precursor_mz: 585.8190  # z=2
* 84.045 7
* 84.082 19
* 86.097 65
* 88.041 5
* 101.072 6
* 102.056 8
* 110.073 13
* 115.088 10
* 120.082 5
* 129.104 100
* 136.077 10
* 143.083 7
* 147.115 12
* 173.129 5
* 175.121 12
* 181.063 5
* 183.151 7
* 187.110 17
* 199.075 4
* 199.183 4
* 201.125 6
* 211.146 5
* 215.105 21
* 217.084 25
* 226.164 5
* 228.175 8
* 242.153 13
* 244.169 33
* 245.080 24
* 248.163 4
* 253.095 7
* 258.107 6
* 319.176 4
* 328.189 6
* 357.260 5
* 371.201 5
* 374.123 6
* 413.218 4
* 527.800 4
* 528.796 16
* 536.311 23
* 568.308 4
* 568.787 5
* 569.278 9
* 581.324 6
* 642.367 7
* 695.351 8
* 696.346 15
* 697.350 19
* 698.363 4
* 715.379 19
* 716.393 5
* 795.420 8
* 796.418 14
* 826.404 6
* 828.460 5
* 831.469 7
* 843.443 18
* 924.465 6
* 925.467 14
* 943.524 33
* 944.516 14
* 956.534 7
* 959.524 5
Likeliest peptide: DVIQEPGLSGR, confident, 99%
Calculated mass: 1169.6041 Da
Mass error: +16.6 ppm
Matched intensity: 26%
Bond coverage: 5 of 10
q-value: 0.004
Measured neutral mass: 1169.623 Da
Fragment assignments: 84.045 imm E-H2O, 86.097 imm L/I, 88.041 a1, 101.072 imm Q, 102.056 imm E, 175.121 y1, 187.110 a2, 215.105 b2, 319.176 y3, 328.189 b3, 413.218 y8-H2O^2+, 698.363 y7-NH3, 715.379 y7, 826.404 y8-NH3, 843.443 y8, 956.534 y9

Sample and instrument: Sample from Homo sapiens. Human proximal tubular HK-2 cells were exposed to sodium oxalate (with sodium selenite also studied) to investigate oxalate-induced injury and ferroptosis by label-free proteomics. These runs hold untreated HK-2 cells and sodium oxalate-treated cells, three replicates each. Conditions of this sample: strain: HK-2; material: cells; treatment: sodium oxalate. Protein cleavage by trypsin. Precursors were fragmented using HCD; instrument: Q Exactive.